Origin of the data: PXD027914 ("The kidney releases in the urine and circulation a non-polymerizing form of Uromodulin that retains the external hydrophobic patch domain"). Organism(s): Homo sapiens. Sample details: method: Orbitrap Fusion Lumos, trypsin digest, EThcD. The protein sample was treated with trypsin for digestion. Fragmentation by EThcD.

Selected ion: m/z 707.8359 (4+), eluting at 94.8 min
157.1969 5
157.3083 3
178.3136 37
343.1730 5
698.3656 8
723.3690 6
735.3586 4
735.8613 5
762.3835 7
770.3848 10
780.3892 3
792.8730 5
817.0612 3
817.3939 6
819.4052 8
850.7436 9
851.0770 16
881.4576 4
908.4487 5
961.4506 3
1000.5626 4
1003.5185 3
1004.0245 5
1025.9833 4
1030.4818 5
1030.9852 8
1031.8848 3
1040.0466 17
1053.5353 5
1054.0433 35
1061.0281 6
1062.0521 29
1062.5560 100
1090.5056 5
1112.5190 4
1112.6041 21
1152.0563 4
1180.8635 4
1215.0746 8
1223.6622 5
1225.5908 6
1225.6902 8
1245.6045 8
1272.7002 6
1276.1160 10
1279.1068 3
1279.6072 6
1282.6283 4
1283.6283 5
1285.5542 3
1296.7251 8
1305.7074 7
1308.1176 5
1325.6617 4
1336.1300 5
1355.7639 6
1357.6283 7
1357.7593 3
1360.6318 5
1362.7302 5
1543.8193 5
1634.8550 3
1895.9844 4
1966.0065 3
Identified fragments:
- 1283.63: y22++
- 780.39: z7+
- 908.45: z8+ +Q
- 1225.59: z11+ +AM[+15.9949]V
- 735.36: z13++ +FP
- 792.87: z14++ +D
- 1030.48: z18++
- 817.06: z21+++ +FNK
- 850.74: z22+++ +T
- 770.38: c6+
- 1245.60: c10+
- 1360.63: c11+ +D
- 961.45: c16++
- 1215.07: c20++
- 1279.11: c21++ +Q
- 1336.13: c23++ +GG
- 735.86: z13++ 13C
- 817.39: z21+++ 13C
- 851.08: z22+++ 13C
- 1030.99: z18++ 13C
- 1279.61: c21++ 13C
Suggested sequence: DFTFNKDGFRDFPAM[+15.9949]VQELHQGGR - 0.90
Mods: oxidation on M15
Chemical formula: C125H182N36O38S
Theoretical neutral mass: 2827.3136 Da
Mass error: +0.3 ppm
Intensity explained: 23%
Cleavages seen: 11 of 23
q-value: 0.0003
Protein match: Lysosomal alpha-glucosidase (GAA, P10253)
Residues: 413-436
Neutral mass: 2827.314 Da
Residues the ladder does not order: D1-F2, F4-K6, D7-R10, F12-P13, A14-V16, E18-H20